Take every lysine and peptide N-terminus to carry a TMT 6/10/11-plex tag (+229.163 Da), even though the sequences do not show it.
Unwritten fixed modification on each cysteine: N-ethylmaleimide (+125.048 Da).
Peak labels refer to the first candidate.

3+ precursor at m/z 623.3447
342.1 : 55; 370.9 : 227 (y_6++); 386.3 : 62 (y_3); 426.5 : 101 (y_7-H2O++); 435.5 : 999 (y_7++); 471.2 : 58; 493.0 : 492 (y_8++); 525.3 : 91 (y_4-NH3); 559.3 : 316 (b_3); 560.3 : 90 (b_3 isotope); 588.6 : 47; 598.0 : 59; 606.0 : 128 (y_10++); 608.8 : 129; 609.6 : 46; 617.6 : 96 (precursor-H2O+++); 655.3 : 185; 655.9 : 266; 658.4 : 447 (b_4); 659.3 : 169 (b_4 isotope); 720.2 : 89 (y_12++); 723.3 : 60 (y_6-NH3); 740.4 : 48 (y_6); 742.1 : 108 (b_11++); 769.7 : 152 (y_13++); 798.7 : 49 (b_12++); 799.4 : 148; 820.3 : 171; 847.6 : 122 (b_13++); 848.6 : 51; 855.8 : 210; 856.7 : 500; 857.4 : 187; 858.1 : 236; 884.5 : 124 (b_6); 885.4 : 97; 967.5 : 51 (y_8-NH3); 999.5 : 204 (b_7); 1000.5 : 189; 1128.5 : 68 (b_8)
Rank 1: TVEVPEDEVVRNPR - confident, 99%
Formula: C77[13C]4H135N22[15N]O27
Monoisotopic mass: 1867.0002 Da
Error: +6.4 ppm
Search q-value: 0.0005
Protein match: Protein LYRIC (Mtdh, Q80WJ7)
Protein positions: 131-144
Protein's organism: Mus musculus
Observed mass: 1867.012 Da

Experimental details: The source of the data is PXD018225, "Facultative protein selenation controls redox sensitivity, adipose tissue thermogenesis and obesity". This sample is of Mus musculus origin. Protease: trypsin. Spectra were recorded on LTQ Orbitrap Velos using CID fragmentation. Fragments were measured at unit resolution, so match them within 0.5 m/z.